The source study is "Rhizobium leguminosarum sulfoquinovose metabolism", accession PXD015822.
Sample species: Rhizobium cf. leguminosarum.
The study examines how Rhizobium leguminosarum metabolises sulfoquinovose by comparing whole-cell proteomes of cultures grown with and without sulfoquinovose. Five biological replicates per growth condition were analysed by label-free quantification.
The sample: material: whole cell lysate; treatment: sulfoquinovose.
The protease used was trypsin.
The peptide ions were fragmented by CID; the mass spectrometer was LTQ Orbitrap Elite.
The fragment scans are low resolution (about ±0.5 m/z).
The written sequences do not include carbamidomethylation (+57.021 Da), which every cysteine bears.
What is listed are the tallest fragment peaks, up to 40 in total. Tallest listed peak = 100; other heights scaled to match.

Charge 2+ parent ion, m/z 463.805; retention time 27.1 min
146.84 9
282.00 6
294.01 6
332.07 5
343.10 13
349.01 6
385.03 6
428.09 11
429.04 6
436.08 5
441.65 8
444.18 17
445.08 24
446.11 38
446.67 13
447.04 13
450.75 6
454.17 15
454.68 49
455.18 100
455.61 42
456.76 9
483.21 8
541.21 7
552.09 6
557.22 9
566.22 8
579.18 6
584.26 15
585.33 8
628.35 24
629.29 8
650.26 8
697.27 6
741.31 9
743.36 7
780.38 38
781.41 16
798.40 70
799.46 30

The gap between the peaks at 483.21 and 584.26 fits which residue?
A gap of 101.05 fits threonine (T), residue mass 101.05.

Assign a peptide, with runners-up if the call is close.
KGIALTPVK
Probability: 99%

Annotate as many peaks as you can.
798.40 -> y8+, 454.68 -> parent-H2O++, 780.38 -> b8+, 799.46 -> y8+ 13C, 628.35 -> y6+, 444.18 -> y4+, 584.26 -> b6+, 343.10 -> y3+, 741.31 -> y7+, 557.22 -> y5+, 629.29 -> y6+ 13C, 483.21 -> b5+, 566.22 -> b6-H2O+, 282.00 -> b3-NH3+